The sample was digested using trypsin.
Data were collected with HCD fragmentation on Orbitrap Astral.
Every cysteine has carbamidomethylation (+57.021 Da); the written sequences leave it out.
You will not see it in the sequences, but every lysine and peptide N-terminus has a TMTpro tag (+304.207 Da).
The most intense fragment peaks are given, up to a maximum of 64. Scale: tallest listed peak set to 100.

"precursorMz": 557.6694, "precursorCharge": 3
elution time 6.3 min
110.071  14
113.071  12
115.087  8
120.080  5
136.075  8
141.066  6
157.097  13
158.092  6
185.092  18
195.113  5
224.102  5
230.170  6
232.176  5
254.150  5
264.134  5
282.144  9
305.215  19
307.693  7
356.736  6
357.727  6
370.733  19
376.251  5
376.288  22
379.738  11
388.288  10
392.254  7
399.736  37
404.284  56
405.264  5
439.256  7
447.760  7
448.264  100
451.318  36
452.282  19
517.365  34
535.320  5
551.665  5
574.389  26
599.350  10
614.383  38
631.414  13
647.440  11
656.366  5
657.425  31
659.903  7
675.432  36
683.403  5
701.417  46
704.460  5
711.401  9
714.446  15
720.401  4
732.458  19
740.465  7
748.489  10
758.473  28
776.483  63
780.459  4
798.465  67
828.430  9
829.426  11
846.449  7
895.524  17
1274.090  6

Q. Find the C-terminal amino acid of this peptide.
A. Lysine (K)

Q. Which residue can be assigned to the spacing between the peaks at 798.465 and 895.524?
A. Taking the difference yields 97.059, in agreement with proline (P), residue mass 97.053.

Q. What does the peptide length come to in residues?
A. 10 residues.

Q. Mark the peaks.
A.
m/z 451.318: y1
m/z 614.383: y2
m/z 307.693: y2^2
m/z 701.417: y3
m/z 798.465: y4
m/z 399.736: y4^2
m/z 895.524: y5
m/z 448.264: y5^2
m/z 404.284: b1
m/z 517.365: b2
m/z 574.389: b3
m/z 675.432: b4
m/z 776.483: b5
m/z 683.403: y3-H2O
m/z 780.459: y4-H2O
m/z 439.256: y5-H2O^2
m/z 657.425: b4-H2O
m/z 758.473: b5-H2O
m/z 376.288: a1
m/z 647.440: a4
m/z 748.489: a5
m/z 551.665: precursor-H2O^3
m/z 157.097: internal PS-CO
m/z 185.092: internal PS
m/z 195.113: internal PP
m/z 264.134: internal PPS-H2O
m/z 282.144: internal PPS
m/z 136.075: imm(Y)
m/z 305.215: cleaved tag

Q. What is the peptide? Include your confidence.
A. VLGTTPPSYK (confidence 0.99)